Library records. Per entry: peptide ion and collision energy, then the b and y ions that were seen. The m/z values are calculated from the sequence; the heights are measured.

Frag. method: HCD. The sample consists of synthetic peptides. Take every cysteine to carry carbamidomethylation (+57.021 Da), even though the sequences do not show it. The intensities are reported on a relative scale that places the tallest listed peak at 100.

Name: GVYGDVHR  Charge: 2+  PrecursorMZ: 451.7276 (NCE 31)
157.097 10 b2
175.119 20 y1
263.640 3 y4²⁺
292.151 6 y5²⁺
312.178 11 y2
320.160 1 b3
364.672 2 b7²⁺
373.683 27 y6²⁺
411.246 37 y3
423.217 2 y7²⁺
526.273 20 y4
583.295 89 y5
728.336 3 b7
746.358 100 y6

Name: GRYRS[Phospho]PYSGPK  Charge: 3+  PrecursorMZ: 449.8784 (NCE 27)
147.113 3 y1
214.130 1 b2
244.166 10 y2
267.151 7 b4²⁺
301.187 7 y3
324.671 4 y6²⁺
350.650 93 b5²⁺
377.193 1 b3
388.219 12 y4
480.708 9 b7²⁺
524.224 2 b8²⁺
551.282 5 y5
552.735 47 b9²⁺
567.753 3 y9²⁺
601.261 3 b10²⁺
648.335 100 y6

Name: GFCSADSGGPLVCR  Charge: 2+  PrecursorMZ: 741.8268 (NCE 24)
175.119 11 y1
205.097 11 b2
335.150 83 y2
365.128 36 b3
434.218 22 y3
452.160 8 b4
523.197 11 b5
638.224 14 b6
639.782 78 y12²⁺
644.355 31 y5
701.376 33 y6
725.256 8 b7
758.398 61 y7
782.277 6 b8
839.299 8 b9
845.430 78 y8
960.457 100 y9
1031.494 58 y10
1049.436 8 b11
1118.526 81 y11
1148.504 25 b12
1278.557 14 y12

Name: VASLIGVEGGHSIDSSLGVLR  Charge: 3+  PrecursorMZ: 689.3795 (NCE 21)
171.113 18 b2
258.145 7 b3
371.229 12 b4
444.293 7 y4
484.313 17 b5
541.334 3 b6
554.293 1 b12²⁺
557.377 2 y5
610.835 3 b13²⁺
620.836 1 y12²⁺
640.403 2 b7
644.409 1 y6
649.347 9 y13²⁺
668.349 2 b14²⁺
713.868 15 y14²⁺
731.441 3 y7
763.402 11 y15²⁺
769.445 1 b8
791.913 100 y16²⁺
811.923 1 b17²⁺
846.468 6 y8
848.455 43 y17²⁺
904.997 7 y18²⁺
948.513 42 y19²⁺
984.031 7 y20²⁺

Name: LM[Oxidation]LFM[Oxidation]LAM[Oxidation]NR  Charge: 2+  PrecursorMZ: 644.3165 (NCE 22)
261.127 73 b2
289.162 9 y2
374.211 36 b3
436.197 18 y3
507.234 36 y4
514.257 18 y8²⁺
521.279 18 b4
587.775 36 y9²⁺
620.318 27 y5
668.315 9 b5
767.354 45 y6
781.399 18 b6
914.422 55 y7
1027.506 100 y8

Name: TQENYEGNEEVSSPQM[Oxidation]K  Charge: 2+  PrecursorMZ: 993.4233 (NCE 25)
147.113 5 y1
230.114 34 b2
294.148 10 y2
359.156 20 b3
422.207 1 y3
473.199 16 b4
519.260 100 y4
606.292 47 y5
636.262 28 b5
693.324 96 y6
757.327 2 y13²⁺
765.305 24 b6
792.392 30 y7
814.349 4 y14²⁺
822.326 4 b7
878.870 25 y15²⁺
921.435 26 y8
936.369 7 b8
942.899 4 y16²⁺
1050.477 17 y9
1065.412 9 b9
1164.520 11 y10
1194.455 11 b10
1221.542 58 y11
1293.523 21 b11
1350.584 34 y12
1380.555 6 b12
1467.587 8 b13
1513.647 9 y13
1627.690 7 y14

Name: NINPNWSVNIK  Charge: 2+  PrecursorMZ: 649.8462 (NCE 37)
147.113 27 y1
228.134 100 b2
260.197 17 y2
342.177 21 b3
374.240 50 y3
439.230 3 b4
473.308 32 y4
479.261 14 y8²⁺
560.340 53 y5
746.420 36 y6
860.462 20 y7
925.453 2 b8
957.515 52 y8
1071.558 17 y9

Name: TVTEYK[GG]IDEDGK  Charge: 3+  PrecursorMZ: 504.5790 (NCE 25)
147.113 2 y1
201.123 31 b2
204.134 12 y2
302.171 3 b3
319.161 5 y3
338.661 1 y6²⁺
418.711 2 b6²⁺
431.214 3 b4
448.204 7 y4
459.730 5 y7²⁺
541.262 34 y8²⁺
563.231 31 y5
594.277 2 b5
597.288 4 b9²⁺
605.783 4 y9²⁺
656.307 100 y10²⁺
676.315 30 y6
705.841 5 y11²⁺
836.415 2 b6
918.453 8 y7
1081.516 11 y8